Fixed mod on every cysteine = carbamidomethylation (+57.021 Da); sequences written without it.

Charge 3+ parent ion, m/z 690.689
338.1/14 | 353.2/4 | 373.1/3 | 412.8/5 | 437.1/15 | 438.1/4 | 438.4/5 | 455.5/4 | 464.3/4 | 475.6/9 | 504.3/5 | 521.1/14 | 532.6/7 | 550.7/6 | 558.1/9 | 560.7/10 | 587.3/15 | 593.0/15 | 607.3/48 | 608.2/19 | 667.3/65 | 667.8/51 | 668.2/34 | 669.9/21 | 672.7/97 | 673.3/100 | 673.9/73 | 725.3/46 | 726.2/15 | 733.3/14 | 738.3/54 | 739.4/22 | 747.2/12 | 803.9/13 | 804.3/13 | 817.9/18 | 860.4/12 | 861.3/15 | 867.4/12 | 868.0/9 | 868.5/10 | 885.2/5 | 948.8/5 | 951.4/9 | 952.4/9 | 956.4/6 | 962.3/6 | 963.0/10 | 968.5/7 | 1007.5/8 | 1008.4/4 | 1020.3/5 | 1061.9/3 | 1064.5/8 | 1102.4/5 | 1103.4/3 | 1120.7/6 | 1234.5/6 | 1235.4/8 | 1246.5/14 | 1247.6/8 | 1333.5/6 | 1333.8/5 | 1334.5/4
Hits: {"IGLGIWQTVFMVGFGDMAK": "strong"}
Modifications: none
Chemical formula: C97H148N22O24S2
Bonds covered: 8 of 18
Protein's organism: Saccharomyces cerevisiae
Neutral mass: 2069.045 Da
Residues whose order the peaks leave open: I1-V9, G13-F14, M17-A18
Assignments: 412.8 y8++ | 464.3 y4+ | 475.6 b9-H2O++ | 521.1 y5+ | 558.1 b10++ | 673.3 b12++ | 725.3 y7+ | 726.2 y7+ 13C | 804.3 b15++ | 861.3 b16++ | 963.0 b18++ | 968.5 b9+ | 1102.4 y10+ | 1103.4 y10+ 13C | 1246.5 b11+ | 1247.6 b11+ 13C

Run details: Material from Saccharomyces cerevisiae was analysed. Sample conditions: material: Rad3-protein A immunoprecipitate (TFIIH) from whole-cell extract; medium: CSM minus leucine; extract: IgG pull-down, TEV elution, trypsin digest. Digestion: trypsin. Note that the instrument was Orbitrap Eclipse. Fragment m/z values are accurate only to about 0.5.